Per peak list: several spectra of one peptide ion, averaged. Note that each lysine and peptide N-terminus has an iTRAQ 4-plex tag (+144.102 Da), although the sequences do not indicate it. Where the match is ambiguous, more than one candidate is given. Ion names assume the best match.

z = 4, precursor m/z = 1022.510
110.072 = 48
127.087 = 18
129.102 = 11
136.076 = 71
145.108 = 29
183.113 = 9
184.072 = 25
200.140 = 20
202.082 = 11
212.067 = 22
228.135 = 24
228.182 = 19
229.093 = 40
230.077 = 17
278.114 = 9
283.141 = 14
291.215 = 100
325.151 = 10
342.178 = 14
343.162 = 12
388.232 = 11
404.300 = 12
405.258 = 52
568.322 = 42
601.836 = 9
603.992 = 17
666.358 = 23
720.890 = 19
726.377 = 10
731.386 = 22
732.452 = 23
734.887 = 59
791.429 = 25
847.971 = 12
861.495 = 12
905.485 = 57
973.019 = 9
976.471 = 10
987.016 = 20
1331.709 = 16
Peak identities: immonium H (110.07) | immonium Y (136.08) | intact tag (145.11) | int(IN-CO) (200.14) | int(DN-CO) (202.08) | int(IN) (228.14) | int(NN) (229.09) | int(DN) (230.08) | int(NY) (278.11) | y1 (291.22) | int(INN) (342.18) | int(NID) (343.16) | y2-NH3 (388.23) | y2 (405.26) | y3 (568.32) | b8²⁺ (601.84) | b13³⁺ (603.99) | b9²⁺ (666.36) | b10-NH3²⁺ (726.38) | y4 (731.39) | b4 (732.45) | b10²⁺ (734.89) | b11²⁺ (791.43) | b12²⁺ (847.97) | b5 (861.50) | b13²⁺ (905.49) | y6 (976.47) | b14²⁺ (987.02) | b9 (1331.71)
Best hit: KISDEINNEHILDYINNIDNINNNMNYYNK (0.90)
Elemental formula: C169[13C]9H276N47[15N]3O58S
Theoretical neutral mass: 4086.0118 Da
Share of listed intensity explained: 83%
Residues whose order the peaks leave open: K1-D4, I6-N8, I15-N24, M25-N26

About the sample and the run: The biological material was derived from Plasmodium falciparum. Precursors were fragmented using HCD.